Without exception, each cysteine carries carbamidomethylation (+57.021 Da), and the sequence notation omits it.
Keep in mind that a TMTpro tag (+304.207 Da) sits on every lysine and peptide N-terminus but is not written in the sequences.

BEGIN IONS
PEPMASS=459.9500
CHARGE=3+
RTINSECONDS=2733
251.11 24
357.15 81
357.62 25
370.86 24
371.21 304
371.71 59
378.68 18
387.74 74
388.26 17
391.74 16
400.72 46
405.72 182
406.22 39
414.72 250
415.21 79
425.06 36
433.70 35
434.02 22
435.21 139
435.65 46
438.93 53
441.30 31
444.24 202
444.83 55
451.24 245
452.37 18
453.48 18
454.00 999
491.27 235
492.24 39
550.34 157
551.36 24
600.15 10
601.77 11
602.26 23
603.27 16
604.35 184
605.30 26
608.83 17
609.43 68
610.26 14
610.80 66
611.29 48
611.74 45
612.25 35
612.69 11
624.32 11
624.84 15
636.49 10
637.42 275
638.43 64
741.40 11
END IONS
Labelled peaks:
- precursor-H2O+++, 454.00
- b4++, 371.21
- y3+, 637.42
- b5++, 414.72
- y1+, 451.24
- b2+, 491.27
- y5++, 444.24
- b3+, 604.35
- b5-H2O++, 405.72
- y2+, 550.34
- y5-H2O++, 435.21
- y4++, 387.74
- y3+ isotope, 638.43
- b2+ isotope, 492.24
- b3+ isotope, 605.30
- y2+ isotope, 551.36
- y1+ isotope, 452.37
- b4+, 741.40
Peptide call: GELHSVK [0.99]
PTMs: only the fixed ones
Chemical formula: C49[13C]14H106N12[15N]4O17
Bonds covered: 5 of 6
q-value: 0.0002
From protein: Release factor glutamine methyltransferase (prmC, A0A291QG45)
Protein positions: 52-58

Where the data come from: The sample under study is from Streptomyces formicae. Conditions of this sample: material: whole-cell biomass; medium: SFM agar; time: 5 days growth. Protease: trypsin. Fragmentation by CID; spectra measured on Orbitrap Eclipse. The fragment scans are low resolution (about ±0.5 m/z).